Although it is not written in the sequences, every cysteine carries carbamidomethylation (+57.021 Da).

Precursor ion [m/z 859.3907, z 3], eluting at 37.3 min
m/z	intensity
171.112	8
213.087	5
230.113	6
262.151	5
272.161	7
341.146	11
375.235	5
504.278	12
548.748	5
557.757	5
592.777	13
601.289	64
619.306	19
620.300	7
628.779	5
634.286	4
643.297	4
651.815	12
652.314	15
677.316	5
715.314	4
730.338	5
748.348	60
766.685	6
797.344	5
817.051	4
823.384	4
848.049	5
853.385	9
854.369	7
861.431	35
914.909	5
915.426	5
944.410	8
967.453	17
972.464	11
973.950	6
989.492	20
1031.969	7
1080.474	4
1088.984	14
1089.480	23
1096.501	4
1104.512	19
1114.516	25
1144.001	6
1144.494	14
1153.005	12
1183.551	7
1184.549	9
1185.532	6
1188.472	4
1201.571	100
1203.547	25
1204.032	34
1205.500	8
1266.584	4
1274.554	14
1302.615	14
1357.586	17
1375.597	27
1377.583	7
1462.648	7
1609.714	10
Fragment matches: 171.11 -> b2, 213.09 -> int PD, 230.11 -> int TQ, 262.15 -> y2, 272.16 -> b3, 341.15 -> int PDQ, 375.24 -> y3, 504.28 -> y4, 557.76 -> b10++, 592.78 -> y10-NH3++, 601.29 -> y10++, 619.31 -> y5, 628.78 -> b11-H2O++, 643.30 -> y11-NH3++, 651.82 -> y11++, 652.31 -> y11++ isotope, 730.34 -> y6-H2O, 748.35 -> y6, 853.39 -> prec-H2O+++, 854.37 -> b8, 861.43 -> y7, 914.91 -> b16++, 967.45 -> b9, 972.46 -> y8-NH3, 973.95 -> y16++, 989.49 -> y8, 1080.47 -> y18-NH3++, 1088.98 -> y18++, 1089.48 -> y18++ isotope, 1096.50 -> b10-H2O, 1104.51 -> y9, 1114.52 -> b10, 1144.00 -> y19-H2O++, 1144.49 -> y19-NH3++, 1153.01 -> y19++, 1183.55 -> y10-H2O, 1184.55 -> y10-NH3, 1201.57 -> y10, 1203.55 -> y20++, 1274.55 -> b11, 1302.62 -> y11, 1357.59 -> b12-H2O, 1375.60 -> b12, 1462.65 -> y12, 1609.71 -> y13
What it could be: {"GLTQDDSHIFCTPDQLEDELSR": "high"}
Modifications: only the fixed ones
Chemical formula: C107H166N30O42S
Matched intensity: 85%
Cleavages seen: 17 of 21
Organism: Ferrimicrobium acidiphilum
Neutral mass: 2575.150 Da

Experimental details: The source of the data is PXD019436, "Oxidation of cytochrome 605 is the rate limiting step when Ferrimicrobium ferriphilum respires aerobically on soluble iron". The sample was obtained from Ferrimicrobium acidiphilum DSM 19497. Sample conditions: strain: DSM 19497; material: cells. Enzyme: trypsin. Measured on Orbitrap Fusion (HCD).